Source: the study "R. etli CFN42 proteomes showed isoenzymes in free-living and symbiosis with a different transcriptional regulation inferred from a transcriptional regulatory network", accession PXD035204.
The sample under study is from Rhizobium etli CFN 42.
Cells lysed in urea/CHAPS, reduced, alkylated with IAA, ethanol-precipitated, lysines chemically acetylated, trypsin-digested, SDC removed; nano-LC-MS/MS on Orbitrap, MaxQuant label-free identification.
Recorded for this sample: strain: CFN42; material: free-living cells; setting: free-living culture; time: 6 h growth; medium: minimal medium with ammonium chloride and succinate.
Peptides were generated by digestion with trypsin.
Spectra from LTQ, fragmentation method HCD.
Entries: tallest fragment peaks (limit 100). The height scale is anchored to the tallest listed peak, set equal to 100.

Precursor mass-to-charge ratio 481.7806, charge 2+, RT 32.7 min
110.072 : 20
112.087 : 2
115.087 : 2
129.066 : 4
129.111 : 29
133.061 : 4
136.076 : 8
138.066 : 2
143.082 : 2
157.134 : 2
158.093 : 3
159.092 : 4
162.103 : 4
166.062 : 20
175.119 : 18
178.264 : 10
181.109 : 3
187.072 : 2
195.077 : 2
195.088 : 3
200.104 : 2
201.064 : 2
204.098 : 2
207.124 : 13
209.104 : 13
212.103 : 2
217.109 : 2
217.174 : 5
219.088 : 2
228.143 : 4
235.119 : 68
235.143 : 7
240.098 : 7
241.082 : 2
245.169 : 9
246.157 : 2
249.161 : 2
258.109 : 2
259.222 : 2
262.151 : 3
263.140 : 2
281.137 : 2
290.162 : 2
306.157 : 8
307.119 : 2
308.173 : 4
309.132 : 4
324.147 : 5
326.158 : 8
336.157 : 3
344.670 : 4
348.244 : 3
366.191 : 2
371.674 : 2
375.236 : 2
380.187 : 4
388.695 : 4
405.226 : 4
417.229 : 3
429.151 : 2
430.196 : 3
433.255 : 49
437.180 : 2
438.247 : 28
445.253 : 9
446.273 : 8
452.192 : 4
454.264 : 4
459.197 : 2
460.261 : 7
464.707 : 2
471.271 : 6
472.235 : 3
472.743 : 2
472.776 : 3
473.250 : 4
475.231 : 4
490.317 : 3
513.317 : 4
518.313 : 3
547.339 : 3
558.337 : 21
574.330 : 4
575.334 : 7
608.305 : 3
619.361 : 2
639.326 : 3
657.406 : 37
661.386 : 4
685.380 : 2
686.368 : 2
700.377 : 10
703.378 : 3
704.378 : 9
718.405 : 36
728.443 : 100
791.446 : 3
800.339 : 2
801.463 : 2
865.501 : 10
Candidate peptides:
1) PHAVLAQAR [0.99]
Calculated mass: 961.5457 Da | Mass error: +0.9 ppm | Share of listed intensity explained: 52% | Backbone bonds with an ion: 7 of 8 | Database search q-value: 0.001 | Source protein: Probable glycosyltransferase protein (RHE_CH01559, Q2K9X5) | Protein positions: 435-443 | Residues whose order the peaks leave open: A6-Q7
Annotation: 110.072 (imm(H)), 112.087 (imm(R-NH3)), 158.093 (y1-NH3), 175.119 (y1), 181.109 (int(HA-CO)), 200.104 (int(AQ)), 207.124 (a2), 209.104 (int(HA)), 217.109 (b2-H2O), 235.119 (b2), 246.157 (y2), 306.157 (b3), 308.173 (int(HAV)), 405.226 (b4), 433.255 (y8++), 445.253 (y4), 472.776 (prec-H2O++), 490.317 (a5), 518.313 (b5), 558.337 (y5), 657.406 (y6), 700.377 (b7-NH3), 728.443 (y7), 865.501 (y8)